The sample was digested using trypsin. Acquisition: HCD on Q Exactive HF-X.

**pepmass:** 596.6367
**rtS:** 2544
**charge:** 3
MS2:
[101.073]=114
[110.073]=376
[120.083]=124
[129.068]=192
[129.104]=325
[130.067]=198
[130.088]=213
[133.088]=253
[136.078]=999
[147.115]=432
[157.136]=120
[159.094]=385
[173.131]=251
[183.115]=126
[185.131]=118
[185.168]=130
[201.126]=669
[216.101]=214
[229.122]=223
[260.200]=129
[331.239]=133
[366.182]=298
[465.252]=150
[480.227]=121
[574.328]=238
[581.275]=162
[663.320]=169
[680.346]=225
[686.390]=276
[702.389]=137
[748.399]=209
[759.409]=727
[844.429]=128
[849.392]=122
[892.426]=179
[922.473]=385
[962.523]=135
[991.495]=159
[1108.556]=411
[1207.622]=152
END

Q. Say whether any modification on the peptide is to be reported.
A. None.

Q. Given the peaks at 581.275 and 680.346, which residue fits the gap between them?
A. The match is valine (V): gap 99.071, residue mass 99.068.

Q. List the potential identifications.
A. TNDLHVWYGQNEAIK
Confidence: secure

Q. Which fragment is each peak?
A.
y1 +K 147.115
y2 +I 260.200
y3 +A 331.239
y5 +NE 574.328
y6 +Q 702.389
y7 +G 759.409
y8 +Y 922.473
y9 +W 1108.556
y10 +V 1207.622
b2 +TN 216.101
b5 +DLH 581.275
b6 +V 680.346
y1-H2O 129.104
y1-NH3 130.088
b6-NH3 663.320
b7-NH3 849.392
internal AI-CO 157.136
internal AI 185.131
internal DL-CO 201.126
internal DL 229.122
internal DLH 366.182
internal DLHV 465.252
internal NDLH 480.227
Imm-Q 101.073
Imm-H 110.073
Imm-Y 136.078
Imm-W 159.094

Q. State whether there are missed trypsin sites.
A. No, none.

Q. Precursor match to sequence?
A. The m/z should be 596.6286 in theory, so the error is +13.6 ppm.

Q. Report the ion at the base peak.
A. The peak at m/z 136.078 comes from Imm-Y, that is, the immonium ion of tyrosine.